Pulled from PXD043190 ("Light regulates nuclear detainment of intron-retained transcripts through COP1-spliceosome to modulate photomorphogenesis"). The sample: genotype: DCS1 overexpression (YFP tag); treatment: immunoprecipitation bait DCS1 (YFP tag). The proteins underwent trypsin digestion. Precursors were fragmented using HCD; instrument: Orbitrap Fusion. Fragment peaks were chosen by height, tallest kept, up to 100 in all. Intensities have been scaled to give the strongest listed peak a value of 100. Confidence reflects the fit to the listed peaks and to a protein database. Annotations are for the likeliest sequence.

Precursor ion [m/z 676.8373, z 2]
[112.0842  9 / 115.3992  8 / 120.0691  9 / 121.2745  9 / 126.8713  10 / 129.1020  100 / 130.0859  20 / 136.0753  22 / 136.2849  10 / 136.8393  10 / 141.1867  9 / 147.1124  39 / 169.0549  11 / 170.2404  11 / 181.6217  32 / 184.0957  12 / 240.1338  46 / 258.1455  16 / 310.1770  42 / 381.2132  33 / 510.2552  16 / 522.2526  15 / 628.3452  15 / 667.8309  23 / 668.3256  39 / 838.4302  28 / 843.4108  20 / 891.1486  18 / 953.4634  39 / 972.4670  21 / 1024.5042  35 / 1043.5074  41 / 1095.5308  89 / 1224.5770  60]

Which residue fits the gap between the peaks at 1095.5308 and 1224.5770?
The match is glutamate (E): gap 129.0462, residue mass 129.0426.

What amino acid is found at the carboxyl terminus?
Lysine (K)

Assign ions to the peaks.
147.11 = y1 +K; 310.18 = y2 +Y; 381.21 = y3 +A; 510.26 = y4 +E; 838.43 = y7 +QSL; 953.46 = y8 +D; 1024.50 = y9 +A; 1095.53 = y10 +A; 1224.58 = y11 +E; 258.15 = b2 +KE; 843.41 = b8; 972.47 = b9 +E; 1043.51 = b10 +A; 522.25 = b10^2; 129.10 = y1-H2O; 130.09 = y1-NH3; 240.13 = b2-H2O; 667.83 = prec-H2O^2; 668.33 = prec-NH3^2; 136.08 = imm. Y

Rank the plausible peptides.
{"KEAADQSLEAYK": "99%"}

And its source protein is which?
14-3-3-like protein GF14 epsilon (GRF10, P48347), residues 143 to 154; the same sequence is also encoded elsewhere (other genes: 2).

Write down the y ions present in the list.
y1, y2, y3, y4, y7, y8, y9, y10 and y11.

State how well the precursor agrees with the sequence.
Theoretical m/z 676.8383; mass error -1.4 ppm.

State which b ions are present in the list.
b2, b8, b9 and b10.